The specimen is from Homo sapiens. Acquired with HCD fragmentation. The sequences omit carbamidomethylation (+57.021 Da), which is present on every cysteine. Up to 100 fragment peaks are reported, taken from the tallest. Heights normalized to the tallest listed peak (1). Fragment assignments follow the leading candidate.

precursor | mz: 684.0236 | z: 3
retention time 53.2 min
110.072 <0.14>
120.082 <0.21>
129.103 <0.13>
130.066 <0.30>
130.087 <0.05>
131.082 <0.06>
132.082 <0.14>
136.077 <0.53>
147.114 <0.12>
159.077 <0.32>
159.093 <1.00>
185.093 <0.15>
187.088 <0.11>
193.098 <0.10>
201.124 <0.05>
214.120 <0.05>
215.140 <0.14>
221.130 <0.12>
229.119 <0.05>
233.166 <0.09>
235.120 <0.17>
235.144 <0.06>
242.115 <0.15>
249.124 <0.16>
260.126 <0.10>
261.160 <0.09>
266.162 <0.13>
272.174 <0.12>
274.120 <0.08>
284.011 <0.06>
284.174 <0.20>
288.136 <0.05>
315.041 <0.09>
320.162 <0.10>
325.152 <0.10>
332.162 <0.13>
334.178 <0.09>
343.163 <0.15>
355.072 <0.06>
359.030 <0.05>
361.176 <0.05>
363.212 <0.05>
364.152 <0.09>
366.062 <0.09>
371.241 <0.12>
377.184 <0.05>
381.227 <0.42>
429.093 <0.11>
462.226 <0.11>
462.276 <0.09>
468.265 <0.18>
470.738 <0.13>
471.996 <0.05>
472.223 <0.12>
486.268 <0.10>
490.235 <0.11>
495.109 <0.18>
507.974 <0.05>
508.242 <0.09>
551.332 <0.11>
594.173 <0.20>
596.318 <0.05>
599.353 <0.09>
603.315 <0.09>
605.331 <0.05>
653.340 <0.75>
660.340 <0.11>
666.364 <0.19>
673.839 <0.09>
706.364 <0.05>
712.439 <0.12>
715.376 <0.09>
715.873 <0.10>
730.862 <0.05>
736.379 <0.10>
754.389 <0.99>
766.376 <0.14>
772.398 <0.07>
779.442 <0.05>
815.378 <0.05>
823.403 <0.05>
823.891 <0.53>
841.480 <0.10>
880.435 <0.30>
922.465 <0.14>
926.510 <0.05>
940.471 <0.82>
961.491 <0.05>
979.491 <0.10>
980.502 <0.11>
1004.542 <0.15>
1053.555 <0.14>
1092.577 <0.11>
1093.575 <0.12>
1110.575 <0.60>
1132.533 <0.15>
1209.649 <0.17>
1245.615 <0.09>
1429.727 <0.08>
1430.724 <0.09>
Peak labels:
147.114  y1 +K
284.174  y2 +H
381.227  y3 +P
468.265  y4 +S
596.318  y5 +Q
653.340  y6 +G
754.389  y7 +T
470.738  y8^2 +W
1053.555  y9 +L
1209.649  y11 +VG
605.331  y11^2
1429.727  y13 +GY
715.376  y13^2
159.077  b2 +TG
260.126  b3 +T
361.176  b4 +T
508.242  b5 +F
940.471  b9
1110.575  b11 +GL
129.103  y1-18
130.087  y1-17
266.162  y2-18
736.379  y7-18
462.226  y8-17^2
706.364  y13-18^2
242.115  b3-18
343.163  b4-18
490.235  b5-18
603.315  b6-18
660.340  b7-18
823.403  b8-18
922.465  b9-18
979.491  b10-18
1092.577  b11-18
131.082  a2
185.093  int(SP)
221.130  int(TF-28)
233.166  int(FI-28)
235.120  int(PH)
249.124  int(TF)
261.160  int(FI)
288.136  int(WT)
320.162  int(GYV)
334.178  int(IGY)
377.184  int(GYVG)
110.072  imm(H)
120.082  imm(F)
136.077  imm(Y)
159.093  imm(W)
715.873  y13^2 isotope
980.502  b10-18 isotope
1093.575  b11-18 isotope
1430.724  y13 isotope
Candidate: TGTTFIGYVGLWTGQSPHK
Match confidence: 99%
Mods: none
Calculated monoisotopic mass: 2049.0320 Da
Precursor mass error: +8.3 ppm
Matched intensity: 66%
Bonds covered: 16 of 18
Protein match: N-acylethanolamine-hydrolyzing acid amidase (NAAA, Q02083)
Protein's organism: Homo sapiens
Observed mass: 2049.049 Da